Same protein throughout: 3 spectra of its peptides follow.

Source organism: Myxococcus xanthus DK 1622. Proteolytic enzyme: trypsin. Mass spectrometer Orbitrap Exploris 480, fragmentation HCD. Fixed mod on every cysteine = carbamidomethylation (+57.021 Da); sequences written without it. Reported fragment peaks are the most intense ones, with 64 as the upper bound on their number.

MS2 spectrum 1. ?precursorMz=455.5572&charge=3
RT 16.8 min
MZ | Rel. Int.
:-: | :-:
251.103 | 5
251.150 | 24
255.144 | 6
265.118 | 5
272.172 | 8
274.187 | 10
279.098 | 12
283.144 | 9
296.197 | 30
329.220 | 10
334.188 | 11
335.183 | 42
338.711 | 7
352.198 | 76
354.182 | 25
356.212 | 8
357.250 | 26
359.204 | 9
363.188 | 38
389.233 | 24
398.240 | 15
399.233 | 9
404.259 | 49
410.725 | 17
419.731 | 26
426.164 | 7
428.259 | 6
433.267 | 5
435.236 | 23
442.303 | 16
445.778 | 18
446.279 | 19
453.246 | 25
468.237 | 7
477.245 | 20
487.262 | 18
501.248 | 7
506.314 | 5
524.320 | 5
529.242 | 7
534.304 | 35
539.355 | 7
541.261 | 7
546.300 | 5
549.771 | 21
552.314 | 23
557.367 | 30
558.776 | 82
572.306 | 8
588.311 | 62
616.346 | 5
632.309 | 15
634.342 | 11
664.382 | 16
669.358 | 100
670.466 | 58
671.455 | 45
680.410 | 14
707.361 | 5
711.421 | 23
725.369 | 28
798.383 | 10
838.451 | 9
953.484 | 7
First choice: TFYDLHTQSPR
Posterior probability: 0.99
Ion assignments: [(558.776, "y_9++"), (352.198, "internal LHT"), (588.311, "y_5"), (363.188, "y_6++"), (725.369, "y_6"), (419.731, "y_7++"), (354.182, "y_6-H2O++"), (549.771, "y_9-H2O++"), (477.245, "y_8++"), (487.262, "y_4"), (410.725, "y_7-H2O++"), (632.309, "y_10++"), (334.188, "internal LHT-H2O"), (359.204, "y_3"), (838.451, "y_7"), (272.172, "y_2"), (953.484, "y_8"), (468.237, "y_8-H2O++"), (529.242, "internal YDLH"), (426.164, "internal FYD"), (255.144, "y_2-NH3"), (707.361, "y_6-H2O")]

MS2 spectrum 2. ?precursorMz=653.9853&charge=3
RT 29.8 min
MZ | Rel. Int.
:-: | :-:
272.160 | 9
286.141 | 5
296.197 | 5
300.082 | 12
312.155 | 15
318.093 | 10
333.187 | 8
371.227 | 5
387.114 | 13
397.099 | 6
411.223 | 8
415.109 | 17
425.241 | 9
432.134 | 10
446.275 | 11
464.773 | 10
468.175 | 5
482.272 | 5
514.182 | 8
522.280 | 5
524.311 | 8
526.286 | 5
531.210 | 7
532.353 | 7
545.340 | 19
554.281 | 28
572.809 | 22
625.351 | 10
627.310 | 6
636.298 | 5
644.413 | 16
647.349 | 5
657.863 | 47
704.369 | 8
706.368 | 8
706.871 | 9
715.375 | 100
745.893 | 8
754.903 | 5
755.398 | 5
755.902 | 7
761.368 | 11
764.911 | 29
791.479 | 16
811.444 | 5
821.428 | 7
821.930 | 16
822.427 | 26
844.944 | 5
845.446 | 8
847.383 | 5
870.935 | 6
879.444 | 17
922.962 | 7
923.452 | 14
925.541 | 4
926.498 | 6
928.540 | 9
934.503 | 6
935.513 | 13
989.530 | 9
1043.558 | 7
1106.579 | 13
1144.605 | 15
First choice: N(+0.98)SDNVDGITDHFVVITGR
Posterior probability: 0.90
Ion assignments: [(715.375, "y_13++"), (657.863, "y_12++"), (764.911, "y_14++"), (822.427, "y_15++ iso1"), (572.809, "y_10++"), (545.340, "y_5"), (879.444, "y_16++"), (415.109, "b_4-NH3"), (644.413, "y_6"), (821.930, "y_15++"), (791.479, "y_7"), (1144.605, "y_10"), (300.082, "b_3-H2O"), (446.275, "y_4"), (432.134, "b_4"), (318.093, "b_3"), (464.773, "y_8++"), (706.871, "y_13-NH3++"), (272.160, "internal GIT"), (928.540, "y_8"), (333.187, "y_3"), (706.368, "y_13-H2O++"), (514.182, "b_5-NH3"), (531.210, "b_5"), (755.902, "y_14-H2O++"), (922.962, "y_17++"), (1043.558, "y_9"), (870.935, "y_16-NH3++"), (522.280, "y_9++"), (371.227, "internal VITG"), (286.141, "internal DGI")]

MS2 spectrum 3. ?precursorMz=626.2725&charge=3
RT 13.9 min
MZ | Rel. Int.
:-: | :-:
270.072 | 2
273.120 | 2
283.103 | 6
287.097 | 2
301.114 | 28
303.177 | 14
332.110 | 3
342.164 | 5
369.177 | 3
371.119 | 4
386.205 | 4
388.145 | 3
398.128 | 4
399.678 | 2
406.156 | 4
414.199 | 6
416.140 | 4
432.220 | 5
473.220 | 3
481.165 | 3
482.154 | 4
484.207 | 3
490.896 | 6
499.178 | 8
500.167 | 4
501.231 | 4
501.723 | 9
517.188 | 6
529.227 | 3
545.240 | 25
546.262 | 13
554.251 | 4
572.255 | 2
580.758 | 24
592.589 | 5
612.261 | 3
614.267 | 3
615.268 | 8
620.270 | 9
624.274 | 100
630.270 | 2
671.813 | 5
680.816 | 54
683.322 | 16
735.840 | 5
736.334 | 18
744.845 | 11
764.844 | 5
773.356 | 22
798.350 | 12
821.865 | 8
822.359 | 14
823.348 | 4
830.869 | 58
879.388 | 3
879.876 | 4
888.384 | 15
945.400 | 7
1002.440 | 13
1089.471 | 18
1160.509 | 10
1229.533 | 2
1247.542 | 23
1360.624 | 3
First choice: TDN(+0.98)GQISASGFDHNEQR
Posterior probability: 0.99
Ion assignments: [(624.274, "y_11++"), (830.869, "y_15++"), (680.816, "y_12++"), (301.114, "internal N(+0.98)GQ"), (545.240, "y_9++"), (580.758, "y_10++"), (1247.542, "y_11"), (773.356, "y_14++"), (1089.471, "y_9"), (736.334, "y_13-NH3++"), (683.322, "y_5"), (888.384, "y_16++"), (822.359, "y_15-NH3++"), (303.177, "y_2"), (546.262, "y_4"), (1002.440, "y_8"), (798.350, "y_6"), (744.845, "y_13++"), (1160.509, "y_10"), (501.723, "y_8++"), (620.270, "p-H2O+++"), (821.865, "y_15-H2O++"), (499.178, "b_5-H2O"), (615.268, "y_11-H2O++"), (414.199, "internal N(+0.98)GQI"), (517.188, "b_5"), (342.164, "y_5++"), (735.840, "y_13-H2O++"), (592.589, "y_16+++"), (671.813, "y_12-H2O++"), (764.844, "y_14-NH3++"), (432.220, "y_3"), (554.251, "y_15+++"), (416.140, "internal DN(+0.98)GQ"), (386.205, "internal GQIS"), (879.876, "y_16-NH3++"), (371.119, "b_4-H2O"), (500.167, "b_5-NH3"), (1360.624, "y_12"), (332.110, "b_3"), (612.261, "b_6-H2O"), (399.678, "y_6++"), (1229.533, "y_11-H2O"), (630.270, "b_6")]

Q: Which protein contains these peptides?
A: LysM domain protein (MXAN_0563, Q1DEU1).

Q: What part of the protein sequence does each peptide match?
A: TFYDLHTQSPR (210-220), TDNGQISASGFDHNEQR (255-271), NSDNVDGITDHFVVITGR (457-474).

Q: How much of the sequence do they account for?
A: 46 out of 539 residues (9%).